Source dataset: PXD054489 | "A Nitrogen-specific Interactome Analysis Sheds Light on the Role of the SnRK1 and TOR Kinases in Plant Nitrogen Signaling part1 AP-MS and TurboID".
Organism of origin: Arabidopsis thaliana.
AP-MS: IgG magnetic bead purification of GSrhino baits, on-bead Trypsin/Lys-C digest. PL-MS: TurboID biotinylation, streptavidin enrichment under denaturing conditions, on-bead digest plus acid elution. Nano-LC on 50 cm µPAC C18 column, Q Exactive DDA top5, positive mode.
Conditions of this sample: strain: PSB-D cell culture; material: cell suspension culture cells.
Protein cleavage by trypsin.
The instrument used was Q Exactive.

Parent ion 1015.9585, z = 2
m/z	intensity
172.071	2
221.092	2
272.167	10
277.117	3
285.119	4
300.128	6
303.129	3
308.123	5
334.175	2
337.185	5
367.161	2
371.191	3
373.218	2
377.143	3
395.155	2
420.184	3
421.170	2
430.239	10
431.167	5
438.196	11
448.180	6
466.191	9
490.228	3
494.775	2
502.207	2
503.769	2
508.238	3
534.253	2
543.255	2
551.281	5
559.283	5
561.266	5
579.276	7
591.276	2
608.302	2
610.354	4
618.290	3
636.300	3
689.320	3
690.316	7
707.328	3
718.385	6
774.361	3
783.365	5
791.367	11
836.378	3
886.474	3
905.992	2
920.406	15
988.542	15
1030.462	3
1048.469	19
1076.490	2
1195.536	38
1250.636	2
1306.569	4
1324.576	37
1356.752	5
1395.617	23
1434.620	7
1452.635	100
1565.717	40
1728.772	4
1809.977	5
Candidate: ASSGYLGAEFQETMEGTPR
Posterior probability: 99%
Competing matches: none close
Elemental formula: C86H131N23O32S | Monoisotopic mass: 2029.9051 Da | Explained intensity: 83% | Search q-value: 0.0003 | Observed mass: 2029.902 Da
Peak identities: internal GY (221.092), y2 (272.167), internal EF (277.117), b4-H2O (285.119), b4 (303.129), internal SGY (308.123), internal GYL (334.175), internal LGAE (371.191), y3 (373.218), internal SSGY (395.155), y4 (430.239), a5 (438.196), b5-H2O (448.180), b5 (466.191), a6 (551.281), y5 (559.283), b6-H2O (561.266), b6 (579.276), a7 (608.302), b7-H2O (618.290), b7 (636.300), b8-H2O (689.320), y6 (690.316), b8 (707.328), y14-H2O(2+) (774.361), y14(2+) (783.365), y7 (791.367), b9 (836.378), y8 (920.406), y9-H2O (1030.462), y9 (1048.469), y10 (1195.536), y11-H2O (1306.569), y11 (1324.576), y12 (1395.617), y13-H2O (1434.620), y13 (1452.635), y14 (1565.717), y15 (1728.772)